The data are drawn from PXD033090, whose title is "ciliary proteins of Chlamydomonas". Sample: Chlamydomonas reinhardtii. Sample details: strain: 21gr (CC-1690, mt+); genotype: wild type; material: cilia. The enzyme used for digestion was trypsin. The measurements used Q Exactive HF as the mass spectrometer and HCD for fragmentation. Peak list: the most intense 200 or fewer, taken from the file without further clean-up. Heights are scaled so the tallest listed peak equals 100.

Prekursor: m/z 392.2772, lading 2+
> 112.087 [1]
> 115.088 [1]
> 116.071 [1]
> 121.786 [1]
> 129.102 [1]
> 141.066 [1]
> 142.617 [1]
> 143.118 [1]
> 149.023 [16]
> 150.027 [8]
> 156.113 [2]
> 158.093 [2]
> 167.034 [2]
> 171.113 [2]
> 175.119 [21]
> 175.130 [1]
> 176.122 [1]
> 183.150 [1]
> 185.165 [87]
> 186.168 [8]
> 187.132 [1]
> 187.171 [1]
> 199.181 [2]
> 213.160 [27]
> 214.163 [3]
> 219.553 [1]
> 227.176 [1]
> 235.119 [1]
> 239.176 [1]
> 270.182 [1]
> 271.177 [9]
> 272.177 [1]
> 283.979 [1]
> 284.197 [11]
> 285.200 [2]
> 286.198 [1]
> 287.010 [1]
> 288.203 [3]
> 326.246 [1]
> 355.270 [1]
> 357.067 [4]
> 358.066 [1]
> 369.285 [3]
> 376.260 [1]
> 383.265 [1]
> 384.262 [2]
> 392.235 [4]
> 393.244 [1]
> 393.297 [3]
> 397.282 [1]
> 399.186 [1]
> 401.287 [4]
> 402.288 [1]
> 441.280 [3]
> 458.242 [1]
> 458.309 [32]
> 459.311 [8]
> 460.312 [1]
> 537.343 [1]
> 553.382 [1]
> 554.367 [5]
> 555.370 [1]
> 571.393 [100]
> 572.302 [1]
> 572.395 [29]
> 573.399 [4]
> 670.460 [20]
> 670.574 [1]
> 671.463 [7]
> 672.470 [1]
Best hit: IVLGLIR
Posterior probability: 0.99
Could also be: none
Monoisotopic mass: 782.5378 Da | Mass error: +2.6 ppm | Bond coverage: 6 of 6 | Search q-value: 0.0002 | From protein: Adenosylhomocysteinase (CHLRE_03g204250v5, A8IXE0) | Organism: Chlamydomonas reinhardtii | Neutral mass: 782.540 Da | Order not shown by the fragments: none
Annotation: 112.087 is imm. R-NH3, 143.118 is internal LG-CO, 158.093 is y(1)-NH3, 171.113 is internal LG, 175.119 is y(1), 176.122 is y(1) isotope, 185.165 is a(2), 186.168 is a(2) isotope, 187.171 is a(2) 2nd isotope, 199.181 is internal LI-CO, 213.160 is b(2), 214.163 is b(2) isotope, 227.176 is internal LI, 270.182 is internal VLG, 271.177 is y(2)-NH3, 284.197 is internal LGL, 285.200 is internal LGL isotope, 286.198 is y(5)++, 288.203 is y(2), 326.246 is b(3), 355.270 is a(4), 383.265 is b(4), 384.262 is y(3)-NH3, 397.282 is internal LGLI, 401.287 is y(3), 402.288 is y(3) isotope, 441.280 is y(4)-NH3, 458.309 is y(4), 459.311 is y(4) isotope, 460.312 is y(4) 2nd isotope, 554.367 is y(5)-NH3, 555.370 is y(5)-NH3 isotope, 571.393 is y(5), 572.395 is y(5) isotope, 573.399 is y(5) 2nd isotope, 670.460 is y(6), 671.463 is y(6) isotope, 672.470 is y(6) 2nd isotope